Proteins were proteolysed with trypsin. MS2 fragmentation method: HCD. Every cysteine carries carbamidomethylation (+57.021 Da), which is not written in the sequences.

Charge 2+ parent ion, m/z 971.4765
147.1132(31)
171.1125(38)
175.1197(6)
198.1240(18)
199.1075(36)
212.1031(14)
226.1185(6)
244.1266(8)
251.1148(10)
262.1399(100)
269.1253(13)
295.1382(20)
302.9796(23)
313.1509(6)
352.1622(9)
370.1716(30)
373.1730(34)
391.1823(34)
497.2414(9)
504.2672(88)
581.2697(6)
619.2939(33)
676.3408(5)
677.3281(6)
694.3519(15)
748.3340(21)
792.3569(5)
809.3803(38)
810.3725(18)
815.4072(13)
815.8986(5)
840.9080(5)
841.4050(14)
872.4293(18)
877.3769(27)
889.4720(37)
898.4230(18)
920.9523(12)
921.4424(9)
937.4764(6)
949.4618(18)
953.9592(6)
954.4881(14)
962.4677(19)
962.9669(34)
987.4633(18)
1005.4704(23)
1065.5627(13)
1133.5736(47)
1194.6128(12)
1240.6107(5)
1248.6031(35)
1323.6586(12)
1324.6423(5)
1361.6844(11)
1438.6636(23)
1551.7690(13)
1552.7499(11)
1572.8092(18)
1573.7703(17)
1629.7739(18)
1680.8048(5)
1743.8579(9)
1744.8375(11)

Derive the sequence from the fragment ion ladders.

Precursor: m/z 971.4765; charge: 2+; neutral mass: 1940.938 Da.

y series, read from the C-terminus, starting from water plus a proton (19.018):
y1 147.1132: +128.0954 = K
y2 262.1399: +115.0267 = D
y3 391.1823: +129.0424 = E
y4 504.2672: +113.0849 = L/I
y5 619.2939: +115.0267 = D
y6 748.3340: +129.0401 = E
y7 877.3769: +129.0429 = E
y8 1005.4704: +128.0935 = K
y9 1133.5736: +128.1032 = K
y10 1248.6031: +115.0295 = D
y11 1361.6844: +113.0813 = L/I
y ion 1743.8579: +382.1735 = an open gap
Gap between the last y ion and the whole peptide (MH+): 198.09 = a gap that could be P + T

Take a proton (1.007) as the start and read the b series from the N-terminus:
b2 199.1075: +198.1002 = a gap that could be P + T
b3 313.1509: +114.0434 = N
b4 370.1716: +57.0207 = G
b6 581.2697: +211.0981 = a gap that could be N + P
b7 694.3519: +113.0822 = L/I
b8 809.3803: +115.0284 = D
b9 937.4764: +128.0961 = K
b10 1065.5627: +128.0863 = K
b11 1194.6128: +129.0501 = E
b12 1323.6586: +129.0458 = E
b14 1551.7690: +228.1104 = a gap that could be D + L/I, or E + V, or M + P
b15 1680.8048: +129.0358 = E
What is left from the last b ion to MH+ less water: 243.13 = a gap that could be D + K, or R + S

Partial sequence: (198.1002 Da)NG(211.0981 Da)LDKKEEDLEDK. Each L may be isoleucine.

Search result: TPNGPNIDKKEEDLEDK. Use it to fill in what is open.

Gap 198.1002 -> TP (198.100)
Gap 211.0981 -> PN (211.096)
Total: 1940.933 Da calculated, 1940.938 Da from the precursor.

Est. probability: 99%
Explained peaks:
262.1399,y2
504.2672,y4
1133.5736,y9
171.1125,a2
809.3803,b8
199.1075,b2
1248.6031,y10
391.1823,y3
962.9669,precursor-17^2+
373.1730,y3-18
619.2939,y5
147.1132,y1
370.1716,b4
877.3769,y7
1005.4704,y8
1438.6636,b13
748.3340,y6
295.1382,b3-18
962.4677,precursor-18^2+
872.4293,y15^2+
987.4633,y8-18
898.4230,b16^2+
694.3519,b7
212.1031,internal-PN
1065.5627,b10
815.4072,y14^2+
269.1253,internal-PNG
1551.7690,b14
1194.6128,b11
920.9523,y16^2+
1323.6586,b12
1361.6844,y11
1743.8579,y15
352.1622,b4-18
244.1266,y2-18
937.4764,b9
313.1509,b3
677.3281,b7-17
581.2697,b6
676.3408,b7-18
792.3569,b8-17
840.9080,b15^2+
1680.8048,b15